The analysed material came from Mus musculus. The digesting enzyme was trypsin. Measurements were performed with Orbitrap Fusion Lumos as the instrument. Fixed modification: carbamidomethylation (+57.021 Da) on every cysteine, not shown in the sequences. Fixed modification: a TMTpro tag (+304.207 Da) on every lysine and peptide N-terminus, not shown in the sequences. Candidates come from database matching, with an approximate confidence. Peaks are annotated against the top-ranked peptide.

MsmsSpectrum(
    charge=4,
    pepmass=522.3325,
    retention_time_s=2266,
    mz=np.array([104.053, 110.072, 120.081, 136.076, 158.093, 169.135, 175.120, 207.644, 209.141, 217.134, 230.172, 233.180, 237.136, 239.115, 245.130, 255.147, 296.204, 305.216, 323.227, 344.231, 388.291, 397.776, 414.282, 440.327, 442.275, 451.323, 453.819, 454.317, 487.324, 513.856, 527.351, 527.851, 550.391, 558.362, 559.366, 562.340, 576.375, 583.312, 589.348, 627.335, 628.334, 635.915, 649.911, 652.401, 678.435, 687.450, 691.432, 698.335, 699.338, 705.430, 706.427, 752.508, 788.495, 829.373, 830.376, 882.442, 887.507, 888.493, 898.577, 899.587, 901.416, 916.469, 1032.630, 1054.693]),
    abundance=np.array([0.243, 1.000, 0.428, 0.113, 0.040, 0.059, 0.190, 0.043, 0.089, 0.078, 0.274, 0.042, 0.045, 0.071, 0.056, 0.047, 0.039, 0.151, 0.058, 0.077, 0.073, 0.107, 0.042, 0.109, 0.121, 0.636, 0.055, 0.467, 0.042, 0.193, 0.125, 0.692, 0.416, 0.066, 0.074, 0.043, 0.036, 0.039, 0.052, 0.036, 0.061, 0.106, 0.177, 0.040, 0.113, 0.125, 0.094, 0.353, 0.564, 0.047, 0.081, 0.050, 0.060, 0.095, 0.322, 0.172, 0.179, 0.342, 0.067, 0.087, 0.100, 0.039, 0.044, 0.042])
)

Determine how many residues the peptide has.
Number of residues: 10.

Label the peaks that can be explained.
451.32 is y1 | 550.39 is y2 | 687.45 is y3 | 344.23 is y3^2 | 788.50 is y4 | 1032.63 is y6 | 397.78 is b2^2 | 454.32 is b3^2 | 1054.69 is b4 | 527.85 is b4^2 | 576.38 is b5^2 | 649.91 is b6^2 | 691.43 is b7-18^2 | 209.14 is int HV-28 | 217.13 is int FP-28 | 237.14 is int HV | 239.12 is int TH | 245.13 is int FP | 110.07 is imm. H | 120.08 is imm. F | 305.22 is whole tag

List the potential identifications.
* KGLFPFTHVK	99%

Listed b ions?
b2, b3, b4, b5 and b6.

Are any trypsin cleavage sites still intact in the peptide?
Yes: after K1 (1 in all).

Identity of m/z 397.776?
m/z 397.776 is assigned as b2^2, that is, the first 2 residues (KG), charge 2+.